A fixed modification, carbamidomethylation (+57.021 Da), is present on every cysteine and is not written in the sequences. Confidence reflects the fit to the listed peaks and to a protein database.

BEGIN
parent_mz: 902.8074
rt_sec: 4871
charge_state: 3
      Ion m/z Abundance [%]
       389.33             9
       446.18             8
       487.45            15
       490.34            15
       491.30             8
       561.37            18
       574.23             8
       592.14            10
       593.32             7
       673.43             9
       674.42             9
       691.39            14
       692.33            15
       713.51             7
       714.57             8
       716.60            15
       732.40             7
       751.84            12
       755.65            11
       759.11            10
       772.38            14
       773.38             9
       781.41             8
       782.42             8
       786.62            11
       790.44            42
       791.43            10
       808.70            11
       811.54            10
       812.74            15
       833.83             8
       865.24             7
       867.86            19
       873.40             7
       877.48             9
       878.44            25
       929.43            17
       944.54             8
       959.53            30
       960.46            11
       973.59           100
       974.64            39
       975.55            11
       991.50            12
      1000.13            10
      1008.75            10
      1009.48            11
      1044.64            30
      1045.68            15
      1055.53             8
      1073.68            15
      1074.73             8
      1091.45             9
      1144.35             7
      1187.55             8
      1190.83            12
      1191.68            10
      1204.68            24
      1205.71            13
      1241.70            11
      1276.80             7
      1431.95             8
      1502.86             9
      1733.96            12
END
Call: SLDFEVVSTLVQIACAPSDLATTIR
P(correct): 0.99
Next best: n/a
Mods: only the fixed ones | Molecular formula: C118H196N30O40S | Theoretical neutral mass: 2705.3946 Da | Error: +2.1 ppm | Explained intensity: 58% | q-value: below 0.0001 | Neutral mass: 2705.400 Da | Stretches of unproven order: S1-V6, Q12-I13, P17-L20, T23-R25
Assigned peaks: 389.33 y3+; 490.34 y4+; 561.37 y5+; 973.59 y9+; 487.45 y9++; 1044.64 y10+; 1204.68 y11+; 759.11 y14++; 808.70 y15++; 865.24 y16++; 1008.75 y19++; 691.39 b6+; 790.44 b7+; 877.48 b8+; 1190.83 b11+; 1431.95 b13+; 716.60 b13++; 1502.86 b14+; 751.84 b14++; 1733.96 b16+; 574.23 b5-H2O+; 673.43 b6-H2O+; 772.38 b7-H2O+ or y7-NH3+; 1073.68 b20++ or b10-H2O+; 791.43 b7+ M+1; 974.64 y9+ M+1; 1045.68 y10+ M+1; 1191.68 b11+ M+1; 1205.71 y11+ M+1

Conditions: Organism of origin: Cutibacterium granulosum DSM 20700. Protease: trypsin. The mass spectrometer used was Orbitrap Fusion Lumos, with CID as the fragmentation method. MS2 resolution: low (0.5 m/z tolerance).